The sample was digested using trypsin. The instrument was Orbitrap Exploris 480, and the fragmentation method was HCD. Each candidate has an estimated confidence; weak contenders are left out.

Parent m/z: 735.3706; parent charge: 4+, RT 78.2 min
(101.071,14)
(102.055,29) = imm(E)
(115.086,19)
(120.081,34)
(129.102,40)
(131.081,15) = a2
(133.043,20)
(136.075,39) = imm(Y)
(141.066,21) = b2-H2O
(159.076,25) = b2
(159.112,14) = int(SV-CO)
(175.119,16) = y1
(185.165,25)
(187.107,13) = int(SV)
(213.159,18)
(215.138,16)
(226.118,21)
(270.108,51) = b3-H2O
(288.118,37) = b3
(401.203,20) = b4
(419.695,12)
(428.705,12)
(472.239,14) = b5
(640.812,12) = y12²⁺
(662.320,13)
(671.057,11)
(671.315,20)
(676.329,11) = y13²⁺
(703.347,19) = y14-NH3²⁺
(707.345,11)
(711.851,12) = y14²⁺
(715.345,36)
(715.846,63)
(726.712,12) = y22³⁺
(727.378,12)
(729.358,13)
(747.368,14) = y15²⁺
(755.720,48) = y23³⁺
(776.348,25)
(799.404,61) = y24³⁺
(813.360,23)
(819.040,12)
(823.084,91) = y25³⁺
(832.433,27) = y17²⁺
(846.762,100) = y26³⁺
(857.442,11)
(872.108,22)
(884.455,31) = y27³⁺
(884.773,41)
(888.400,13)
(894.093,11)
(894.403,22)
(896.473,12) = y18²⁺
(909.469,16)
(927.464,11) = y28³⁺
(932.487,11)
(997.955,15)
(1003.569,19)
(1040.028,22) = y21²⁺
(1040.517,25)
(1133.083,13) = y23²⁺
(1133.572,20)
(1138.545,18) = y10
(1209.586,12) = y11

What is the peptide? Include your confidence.
ASELAAMSVDTAKGLAAAAAGENAKEYTAR
Assignment confidence: confident

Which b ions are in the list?
b2, b3, b4 and b5.

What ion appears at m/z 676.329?
It is y13²⁺ at m/z 676.329: the last 13 residues (AAAGENAKEYTAR), charge 2+.